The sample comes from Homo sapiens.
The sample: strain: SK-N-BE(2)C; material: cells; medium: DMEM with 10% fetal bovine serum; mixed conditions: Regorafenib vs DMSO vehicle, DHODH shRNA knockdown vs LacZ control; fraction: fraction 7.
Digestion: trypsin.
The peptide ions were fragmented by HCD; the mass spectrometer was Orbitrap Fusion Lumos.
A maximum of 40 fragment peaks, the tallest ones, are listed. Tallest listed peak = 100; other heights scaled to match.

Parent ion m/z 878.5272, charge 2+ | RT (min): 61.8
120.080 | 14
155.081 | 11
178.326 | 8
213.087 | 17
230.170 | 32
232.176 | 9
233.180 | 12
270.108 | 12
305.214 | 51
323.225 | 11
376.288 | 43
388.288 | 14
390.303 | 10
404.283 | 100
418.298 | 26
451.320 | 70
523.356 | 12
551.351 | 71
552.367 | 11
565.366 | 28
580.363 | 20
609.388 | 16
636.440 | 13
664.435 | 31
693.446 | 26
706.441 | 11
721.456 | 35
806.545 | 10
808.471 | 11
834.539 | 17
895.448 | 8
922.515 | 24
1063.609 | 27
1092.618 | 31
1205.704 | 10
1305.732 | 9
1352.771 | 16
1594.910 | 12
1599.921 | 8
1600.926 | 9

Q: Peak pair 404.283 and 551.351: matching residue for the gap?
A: The spacing of 147.068 matches phenylalanine (F), whose residue mass is 147.068.

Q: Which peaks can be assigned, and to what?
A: 404.283 b1, 551.351 b2, 451.320 y1, 305.214 cleaved tag, 376.288 a1, 721.456 b4, 664.435 b3, 1092.618 y7, 1063.609 b7, 693.446 y3, 922.515 y5, 580.363 y2, 834.539 b5, 1352.771 y9, 120.080 imm F, 636.440 a3, 523.356 a2, 808.471 y4, 1205.704 y8, 806.545 a5, 1305.732 b9

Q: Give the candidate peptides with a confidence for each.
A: [TMTpro]-VFIGINDLEK[TMTpro] (confidence 99%)